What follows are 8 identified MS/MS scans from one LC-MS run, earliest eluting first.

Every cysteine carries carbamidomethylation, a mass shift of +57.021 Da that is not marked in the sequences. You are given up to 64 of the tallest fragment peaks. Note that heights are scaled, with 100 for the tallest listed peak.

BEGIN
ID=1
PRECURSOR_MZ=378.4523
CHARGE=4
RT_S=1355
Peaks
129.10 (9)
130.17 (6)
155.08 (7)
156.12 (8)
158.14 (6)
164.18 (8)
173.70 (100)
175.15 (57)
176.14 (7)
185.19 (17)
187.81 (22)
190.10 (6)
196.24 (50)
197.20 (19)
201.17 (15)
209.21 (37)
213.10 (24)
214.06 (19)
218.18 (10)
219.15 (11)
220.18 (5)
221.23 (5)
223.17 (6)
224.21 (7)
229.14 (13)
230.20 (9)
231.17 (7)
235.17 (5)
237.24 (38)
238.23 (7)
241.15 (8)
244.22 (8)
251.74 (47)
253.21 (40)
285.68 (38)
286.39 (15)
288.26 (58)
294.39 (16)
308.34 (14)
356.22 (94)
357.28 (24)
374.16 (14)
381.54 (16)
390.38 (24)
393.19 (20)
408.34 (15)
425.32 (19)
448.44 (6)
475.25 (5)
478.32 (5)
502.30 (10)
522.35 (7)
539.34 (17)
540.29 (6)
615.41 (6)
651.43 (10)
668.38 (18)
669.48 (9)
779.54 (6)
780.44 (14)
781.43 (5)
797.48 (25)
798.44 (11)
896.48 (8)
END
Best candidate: HVHQLVEENHLR
Match confidence: very strong, 99%
Matched intensity: 50%
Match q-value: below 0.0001
Order taken from the database: H1-V2
Matched peaks: 158.14 -> y1-NH3, 175.15 -> y1, 187.81 -> b3 2+, 209.21 -> a2, 219.15 -> b2-H2O, 237.24 -> b2, 251.74 -> b4 2+, 288.26 -> y2, 308.34 -> b5 2+, 356.22 -> b3-H2O, 357.28 -> b3-H2O isotope, 390.38 -> y6-H2O 2+, 425.32 -> y3, 502.30 -> b4, 522.35 -> y4-NH3, 539.34 -> y4, 540.29 -> y4 isotope, 615.41 -> b5, 668.38 -> y5, 669.48 -> y5 isotope, 780.44 -> y6-NH3, 781.43 -> y6-NH3 isotope, 797.48 -> y6, 798.44 -> y6 isotope, 896.48 -> y7

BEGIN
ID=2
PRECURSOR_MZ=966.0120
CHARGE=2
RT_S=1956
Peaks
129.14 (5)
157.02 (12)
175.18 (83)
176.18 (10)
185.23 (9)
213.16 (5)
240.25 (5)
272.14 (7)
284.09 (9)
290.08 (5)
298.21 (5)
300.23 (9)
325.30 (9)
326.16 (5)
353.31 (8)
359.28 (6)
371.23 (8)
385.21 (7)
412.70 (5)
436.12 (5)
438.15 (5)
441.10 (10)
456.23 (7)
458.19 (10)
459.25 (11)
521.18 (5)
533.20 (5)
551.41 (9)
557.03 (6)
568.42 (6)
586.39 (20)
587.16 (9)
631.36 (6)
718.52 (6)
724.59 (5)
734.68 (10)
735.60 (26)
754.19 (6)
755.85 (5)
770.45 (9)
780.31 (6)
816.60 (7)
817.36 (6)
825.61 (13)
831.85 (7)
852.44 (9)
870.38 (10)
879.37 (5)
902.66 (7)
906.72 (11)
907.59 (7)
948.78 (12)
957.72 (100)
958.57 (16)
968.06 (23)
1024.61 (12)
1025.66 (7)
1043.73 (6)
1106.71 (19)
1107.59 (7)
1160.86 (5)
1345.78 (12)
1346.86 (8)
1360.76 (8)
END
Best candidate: LVSAIAGGRPMYEKPADR
Match confidence: very strong, 99%
Matched intensity: 33%
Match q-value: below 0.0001
Order taken from the database: L1-V2, A6-R9, P10-E13, P15-A16
Matched peaks: 175.18 -> y1, 185.23 -> a2, 213.16 -> b2, 290.08 -> y2, 300.23 -> b3, 353.31 -> b4-H2O, 371.23 -> b4, 458.19 -> y4, 568.42 -> y5-H2O, 586.39 -> y5, 724.59 -> y13 2+, 816.60 -> y15 2+, 825.61 -> b9, 1106.71 -> y9, 1107.59 -> y9 isotope, 1345.78 -> b13, 1346.86 -> b13 isotope

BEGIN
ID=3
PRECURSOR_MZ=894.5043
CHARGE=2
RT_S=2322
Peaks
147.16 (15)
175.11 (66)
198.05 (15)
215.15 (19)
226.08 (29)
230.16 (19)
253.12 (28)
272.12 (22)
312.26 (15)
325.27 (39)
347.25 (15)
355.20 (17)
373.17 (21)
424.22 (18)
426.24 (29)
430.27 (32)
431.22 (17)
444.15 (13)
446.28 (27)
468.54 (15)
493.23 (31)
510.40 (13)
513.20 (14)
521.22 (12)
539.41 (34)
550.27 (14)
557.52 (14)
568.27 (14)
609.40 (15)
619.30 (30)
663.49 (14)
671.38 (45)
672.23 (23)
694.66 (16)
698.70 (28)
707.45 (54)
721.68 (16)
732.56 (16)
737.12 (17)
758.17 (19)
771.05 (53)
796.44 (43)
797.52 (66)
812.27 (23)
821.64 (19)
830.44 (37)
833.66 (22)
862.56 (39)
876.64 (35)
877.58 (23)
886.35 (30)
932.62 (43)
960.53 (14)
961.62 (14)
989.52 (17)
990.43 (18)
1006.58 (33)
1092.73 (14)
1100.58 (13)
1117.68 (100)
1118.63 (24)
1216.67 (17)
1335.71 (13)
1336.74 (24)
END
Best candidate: REGFELTVGKPQVVTK
Match confidence: very strong, 99%
Matched intensity: 31%
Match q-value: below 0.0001
Order taken from the database: R1-E5, L6-V8, P11-Q12
Matched peaks: 147.16 -> y1, 230.16 -> y2-H2O, 325.27 -> b3-H2O, 347.25 -> y3, 446.28 -> y4, 619.30 -> b5, 671.38 -> y6, 672.23 -> y6 isotope, 771.05 -> b14 2+, 821.64 -> b15 2+, 886.35 -> p-NH3 2+, 932.62 -> b8, 989.52 -> b9, 1100.58 -> b10-NH3, 1117.68 -> b10, 1118.63 -> b10 isotope

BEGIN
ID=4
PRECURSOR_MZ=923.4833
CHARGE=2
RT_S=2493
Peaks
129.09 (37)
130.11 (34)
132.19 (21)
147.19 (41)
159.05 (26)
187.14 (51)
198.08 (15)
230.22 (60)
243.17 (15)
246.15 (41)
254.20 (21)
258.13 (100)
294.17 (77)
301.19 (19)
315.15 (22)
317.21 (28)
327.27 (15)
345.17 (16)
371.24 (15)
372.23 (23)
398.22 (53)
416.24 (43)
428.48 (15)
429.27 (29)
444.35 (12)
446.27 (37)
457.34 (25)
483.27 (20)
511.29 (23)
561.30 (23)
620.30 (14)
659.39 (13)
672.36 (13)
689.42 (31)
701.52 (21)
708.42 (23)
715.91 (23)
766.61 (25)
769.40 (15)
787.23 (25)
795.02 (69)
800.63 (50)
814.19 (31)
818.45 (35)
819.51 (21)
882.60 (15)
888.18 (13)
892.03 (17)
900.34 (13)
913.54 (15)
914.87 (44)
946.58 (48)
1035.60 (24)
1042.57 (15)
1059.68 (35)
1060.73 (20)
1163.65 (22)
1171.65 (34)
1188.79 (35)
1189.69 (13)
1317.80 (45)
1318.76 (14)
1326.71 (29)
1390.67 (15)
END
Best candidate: AWGTIEELKEKDEAVK
Match confidence: very strong, 99%
Matched intensity: 60%
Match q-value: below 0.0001
Order taken from the database: none
Matched peaks: 129.09 -> y1-H2O, 147.19 -> y1, 159.05 -> imm W, 230.22 -> a2, 246.15 -> y2, 258.13 -> b2, 315.15 -> b3, 317.21 -> y3, 398.22 -> b4-H2O, 416.24 -> b4, 429.27 -> y4-NH3, 446.27 -> y4, 511.29 -> b5-H2O, 561.30 -> y5, 659.39 -> y11 2+, 672.36 -> y6-NH3, 689.42 -> y6, 715.91 -> y12 2+, 766.61 -> y13 2+, 769.40 -> b7-H2O, 795.02 -> y14 2+, 818.45 -> y7, 819.51 -> y7 isotope, 888.18 -> y15 2+, 900.34 -> b8, 914.87 -> p-H2O 2+, 946.58 -> y8, 1042.57 -> y9-NH3, 1059.68 -> y9, 1060.73 -> y9 isotope, 1188.79 -> y10, 1189.69 -> y10 isotope, 1317.80 -> y11, 1318.76 -> y11 isotope

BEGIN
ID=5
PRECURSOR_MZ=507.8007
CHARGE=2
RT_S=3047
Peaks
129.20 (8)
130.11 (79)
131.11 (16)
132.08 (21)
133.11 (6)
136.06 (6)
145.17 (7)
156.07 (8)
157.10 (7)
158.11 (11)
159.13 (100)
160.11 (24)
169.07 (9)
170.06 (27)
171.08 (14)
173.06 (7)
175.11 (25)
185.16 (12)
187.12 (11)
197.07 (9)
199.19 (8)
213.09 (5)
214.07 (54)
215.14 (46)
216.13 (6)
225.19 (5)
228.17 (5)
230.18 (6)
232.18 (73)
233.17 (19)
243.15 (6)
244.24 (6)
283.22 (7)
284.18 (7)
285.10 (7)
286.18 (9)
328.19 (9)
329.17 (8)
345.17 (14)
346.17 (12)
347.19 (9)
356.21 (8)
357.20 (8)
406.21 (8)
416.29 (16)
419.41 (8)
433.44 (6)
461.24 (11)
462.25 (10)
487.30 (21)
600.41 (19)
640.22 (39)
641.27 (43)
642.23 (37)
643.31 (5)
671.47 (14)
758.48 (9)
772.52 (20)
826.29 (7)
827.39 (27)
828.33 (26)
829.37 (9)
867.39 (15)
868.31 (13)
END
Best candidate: ELTALALQR
Match confidence: very strong, 99%
Matched intensity: 14%
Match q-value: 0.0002
Order taken from the database: E1-L2, L7-Q8
Matched peaks: 158.11 -> y1-NH3, 175.11 -> y1, 225.19 -> b2-H2O, 243.15 -> b2, 285.10 -> y2-H2O, 286.18 -> y2-NH3, 416.29 -> y3, 487.30 -> y4, 600.41 -> y5, 671.47 -> y6, 772.52 -> y7

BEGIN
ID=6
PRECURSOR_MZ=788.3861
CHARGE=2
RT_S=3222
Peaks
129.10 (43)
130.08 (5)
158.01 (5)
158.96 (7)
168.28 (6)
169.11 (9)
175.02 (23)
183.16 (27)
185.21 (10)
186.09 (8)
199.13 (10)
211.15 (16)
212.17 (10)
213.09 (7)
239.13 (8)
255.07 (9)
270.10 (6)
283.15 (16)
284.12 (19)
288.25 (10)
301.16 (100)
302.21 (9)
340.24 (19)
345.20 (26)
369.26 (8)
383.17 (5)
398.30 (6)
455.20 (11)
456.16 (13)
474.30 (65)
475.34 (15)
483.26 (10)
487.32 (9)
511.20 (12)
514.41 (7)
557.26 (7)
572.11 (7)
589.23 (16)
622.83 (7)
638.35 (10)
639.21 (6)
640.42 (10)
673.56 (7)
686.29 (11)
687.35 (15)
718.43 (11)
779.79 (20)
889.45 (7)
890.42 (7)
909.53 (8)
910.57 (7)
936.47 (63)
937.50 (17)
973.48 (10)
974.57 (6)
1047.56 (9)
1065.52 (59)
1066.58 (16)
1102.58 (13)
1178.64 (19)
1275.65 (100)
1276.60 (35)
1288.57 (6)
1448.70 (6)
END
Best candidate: KGDPIEFAEDEGIR
Match confidence: very strong, 99%
Matched intensity: 65%
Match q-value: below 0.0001
Order taken from the database: K1-D3, F7-A8
Matched peaks: 168.28 -> b2-H2O, 169.11 -> b2-NH3, 175.02 -> y1, 270.10 -> y2-H2O, 283.15 -> b3-H2O, 284.12 -> b3-NH3, 288.25 -> y2, 301.16 -> b3, 345.20 -> y3, 398.30 -> b4, 474.30 -> y4, 475.34 -> y4 isotope, 483.26 -> a5, 511.20 -> b5, 589.23 -> y5, 638.35 -> y11 2+, 640.42 -> b6, 718.43 -> y6, 936.47 -> y8, 937.50 -> y8 isotope, 1047.56 -> y9-H2O, 1065.52 -> y9, 1066.58 -> y9 isotope, 1102.58 -> b10, 1178.64 -> y10, 1275.65 -> y11, 1276.60 -> y11 isotope, 1288.57 -> b12

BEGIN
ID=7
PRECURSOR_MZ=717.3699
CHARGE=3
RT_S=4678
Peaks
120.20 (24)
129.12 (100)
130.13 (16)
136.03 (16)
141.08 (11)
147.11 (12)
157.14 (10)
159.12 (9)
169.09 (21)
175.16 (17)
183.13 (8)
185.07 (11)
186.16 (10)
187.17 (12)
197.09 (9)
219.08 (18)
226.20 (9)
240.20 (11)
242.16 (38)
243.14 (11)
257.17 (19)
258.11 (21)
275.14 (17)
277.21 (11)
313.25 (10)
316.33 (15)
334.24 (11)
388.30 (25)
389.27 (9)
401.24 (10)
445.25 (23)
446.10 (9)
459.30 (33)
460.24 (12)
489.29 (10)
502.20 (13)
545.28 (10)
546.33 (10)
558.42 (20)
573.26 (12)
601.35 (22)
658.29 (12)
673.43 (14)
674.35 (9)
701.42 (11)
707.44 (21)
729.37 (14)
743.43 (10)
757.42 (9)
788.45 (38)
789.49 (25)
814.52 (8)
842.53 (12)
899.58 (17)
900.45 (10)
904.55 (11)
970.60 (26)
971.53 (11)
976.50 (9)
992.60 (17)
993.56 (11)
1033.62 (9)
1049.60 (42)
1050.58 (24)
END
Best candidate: LKPAFEGVGAMGGFDDVALQK
Match confidence: very strong, 99%
Matched intensity: 54%
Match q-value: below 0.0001
Order taken from the database: L1-K2, P3-G7, G13-F14
Matched peaks: 120.20 -> imm F, 129.12 -> y1-H2O, 147.11 -> y1, 242.16 -> b2, 257.17 -> y2-H2O, 275.14 -> y2, 388.30 -> y3, 389.27 -> y3 isotope, 459.30 -> y4, 460.24 -> y4 isotope, 558.42 -> y5, 673.43 -> y6, 743.43 -> b7, 788.45 -> y7, 789.49 -> y7 isotope, 814.52 -> a8, 842.53 -> b8, 899.58 -> b9, 900.45 -> b9 isotope, 970.60 -> b10, 971.53 -> b10 isotope, 992.60 -> y9, 993.56 -> y9 isotope, 1049.60 -> y10, 1050.58 -> y10 isotope

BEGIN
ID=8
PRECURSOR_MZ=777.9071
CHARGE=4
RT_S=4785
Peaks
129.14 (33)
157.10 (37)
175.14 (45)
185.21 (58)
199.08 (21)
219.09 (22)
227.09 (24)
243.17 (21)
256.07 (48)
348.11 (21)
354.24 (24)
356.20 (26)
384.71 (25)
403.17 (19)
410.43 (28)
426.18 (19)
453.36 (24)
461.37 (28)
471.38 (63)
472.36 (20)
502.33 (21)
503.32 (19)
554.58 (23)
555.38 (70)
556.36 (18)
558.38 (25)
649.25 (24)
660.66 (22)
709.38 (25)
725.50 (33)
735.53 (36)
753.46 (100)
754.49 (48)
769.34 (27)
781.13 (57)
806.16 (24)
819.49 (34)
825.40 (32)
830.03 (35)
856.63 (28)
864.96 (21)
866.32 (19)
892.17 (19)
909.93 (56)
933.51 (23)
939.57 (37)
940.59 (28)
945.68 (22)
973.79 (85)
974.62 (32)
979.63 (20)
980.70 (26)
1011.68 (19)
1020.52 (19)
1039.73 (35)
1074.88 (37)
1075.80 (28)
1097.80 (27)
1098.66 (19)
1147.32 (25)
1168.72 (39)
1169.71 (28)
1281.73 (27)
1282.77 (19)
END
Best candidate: VLRGEPTPEEM[+15.9949]AALM[+15.9949]AVLASAGGGPAEPVKK
Match confidence: very strong, 99%
Matched intensity: 39%
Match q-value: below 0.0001
Order taken from the database: V1-E5, P6-T7, P8-E9, E10-A12, L14-A16, A19-A21, G24-E27, P28-K31
Matched peaks: 129.14 -> y1-H2O, 185.21 -> a2, 426.18 -> b4 or b8 2+, 453.36 -> y4-H2O, 471.38 -> y4, 472.36 -> y4 isotope, 555.38 -> b5, 556.36 -> b5 isotope, 725.50 -> a7, 753.46 -> b7, 754.49 -> b7 isotope, 825.40 -> y8, 856.63 -> y18 2+, 864.96 -> b16 2+, 892.17 -> y19 2+, 939.57 -> y10, 940.59 -> y10 isotope, 979.63 -> b9, 1168.72 -> y13, 1169.71 -> y13 isotope, 1281.73 -> y14, 1282.77 -> y14 isotope

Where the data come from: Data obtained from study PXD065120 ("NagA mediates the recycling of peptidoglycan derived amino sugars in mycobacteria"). This one is from Mycolicibacterium smegmatis. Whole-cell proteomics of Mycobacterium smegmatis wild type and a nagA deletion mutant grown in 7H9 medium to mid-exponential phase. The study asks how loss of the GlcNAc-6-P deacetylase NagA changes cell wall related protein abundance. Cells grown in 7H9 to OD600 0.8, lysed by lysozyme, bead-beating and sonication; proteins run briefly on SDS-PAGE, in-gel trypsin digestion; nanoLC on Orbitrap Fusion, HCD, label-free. The digestion used trypsin. Data acquired on Orbitrap Fusion. Expect fragment mass errors of up to 0.5 m/z.